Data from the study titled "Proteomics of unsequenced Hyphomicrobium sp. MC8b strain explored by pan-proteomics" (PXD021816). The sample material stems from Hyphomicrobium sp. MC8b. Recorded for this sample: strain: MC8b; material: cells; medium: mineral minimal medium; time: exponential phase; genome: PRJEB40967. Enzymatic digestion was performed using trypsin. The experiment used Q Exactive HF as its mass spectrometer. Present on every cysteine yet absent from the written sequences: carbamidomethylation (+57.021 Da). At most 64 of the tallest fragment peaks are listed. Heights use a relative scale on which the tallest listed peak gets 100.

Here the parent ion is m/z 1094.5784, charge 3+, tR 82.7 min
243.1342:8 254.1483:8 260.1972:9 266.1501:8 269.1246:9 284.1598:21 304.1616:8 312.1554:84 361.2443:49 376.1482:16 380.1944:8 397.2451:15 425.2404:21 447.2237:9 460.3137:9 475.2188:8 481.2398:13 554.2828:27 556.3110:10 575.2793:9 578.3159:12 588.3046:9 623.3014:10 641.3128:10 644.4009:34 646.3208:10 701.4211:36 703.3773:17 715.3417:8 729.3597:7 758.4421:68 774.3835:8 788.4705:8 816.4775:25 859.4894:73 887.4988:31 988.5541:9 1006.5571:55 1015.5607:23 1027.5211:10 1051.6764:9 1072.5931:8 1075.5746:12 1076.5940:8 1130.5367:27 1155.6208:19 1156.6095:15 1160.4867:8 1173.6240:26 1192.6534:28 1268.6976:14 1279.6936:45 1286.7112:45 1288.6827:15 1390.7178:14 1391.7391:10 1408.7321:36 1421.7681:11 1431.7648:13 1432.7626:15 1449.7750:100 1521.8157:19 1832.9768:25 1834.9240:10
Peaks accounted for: y2 +IK at 260.20 | y3 +T at 361.24 | y4 +V at 460.31 | y6 +PS at 644.40 | y7 +G at 701.42 | y8 +G at 758.44 | y9 +T at 859.49 | y10 +F at 1006.56 | y12 +VS at 1192.65 | y13 +S at 1279.69 | y14 +E at 1408.73 | y15 +I at 1521.82 | y18 +PDV at 1832.98 | b6 at 556.31 | b7 +F at 703.38 | b9 +LA at 887.50 | b10 +Q at 1015.56 | b12 +GT at 1173.62 | b13 +L at 1286.71 | b14 +Y at 1449.78 | y10-H2O at 988.55 | y11-H2O at 1075.57 | y14-H2O at 1390.72 | b12-H2O at 1155.62 | b12-NH3 at 1156.61 | b12-H2O(2+) at 578.32 | b13-H2O at 1268.70 | b14-H2O at 1431.76 | b14-NH3 at 1432.76 | int IE at 243.13 | int PSV-H2O at 266.15 | int PSV at 284.16 | int PDV at 312.16 | int YPD at 376.15 | int PDVI at 425.24 | int YPDV at 475.22 | int PDVIE at 554.28 | int PDVIES at 641.31
Best match: KIGGAEFLAQGTLYPDVIESVSFTGGPSVTIK
P(correct): 0.99
Modified residues: none | Theoretical neutral mass: 3280.7231 Da | Explained intensity: 79% | Source protein: GMP synthase [glutamine-hydrolyzing] (guaA, A0A1I7NJM1) | Position in protein: 315-346 | Stretches of unproven order: K1-E6, L8-A9, G11-T12, P15-V17, V21-S22, P27-S28, I31-K32